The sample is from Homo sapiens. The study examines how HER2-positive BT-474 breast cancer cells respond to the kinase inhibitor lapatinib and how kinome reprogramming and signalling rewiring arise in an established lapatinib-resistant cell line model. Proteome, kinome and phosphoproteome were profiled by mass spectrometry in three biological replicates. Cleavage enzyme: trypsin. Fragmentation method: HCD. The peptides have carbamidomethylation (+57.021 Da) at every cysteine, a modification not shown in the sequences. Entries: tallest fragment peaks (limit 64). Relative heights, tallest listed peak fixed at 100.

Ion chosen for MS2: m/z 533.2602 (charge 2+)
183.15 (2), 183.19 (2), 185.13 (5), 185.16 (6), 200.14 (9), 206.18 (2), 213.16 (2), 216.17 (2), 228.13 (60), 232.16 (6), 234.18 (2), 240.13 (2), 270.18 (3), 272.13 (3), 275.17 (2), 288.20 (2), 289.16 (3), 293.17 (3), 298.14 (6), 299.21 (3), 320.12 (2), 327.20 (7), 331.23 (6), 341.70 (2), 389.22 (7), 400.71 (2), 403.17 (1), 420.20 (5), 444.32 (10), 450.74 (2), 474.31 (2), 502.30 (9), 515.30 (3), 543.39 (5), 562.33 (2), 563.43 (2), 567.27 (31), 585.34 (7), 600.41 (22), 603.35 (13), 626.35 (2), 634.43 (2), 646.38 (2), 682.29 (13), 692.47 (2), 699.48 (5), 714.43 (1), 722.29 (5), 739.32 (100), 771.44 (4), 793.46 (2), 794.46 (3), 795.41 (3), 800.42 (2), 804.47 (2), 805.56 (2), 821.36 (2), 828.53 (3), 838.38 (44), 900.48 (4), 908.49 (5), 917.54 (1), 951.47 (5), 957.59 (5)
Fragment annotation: 289.16: y2 +NR, 420.20: y3 +M, 567.27: y4 +F, 682.29: y5 +D, 739.32: y6 +G, 838.38: y7 +V, 951.47: y8 +L, 228.13: b2 +(+43.01)-AL, 327.20: b3 +V, 272.13: y2-NH3, 403.17: y3-NH3, 722.29: y6-NH3, 821.36: y7-NH3, 200.14: a2, 299.21: a3, 185.16: internal-LV-CO, 213.16: internal-LV, 270.18: internal-LVG, 320.12: internal-GDF
Possible identities: {"(+43.01)-ALVGDFMNR": "near certain, 99%"}
Calculated mass: 1064.5073 Da
Matched intensity: 63%
Neutral mass: 1064.506 Da
Residues whose order the peaks leave open: N8-R9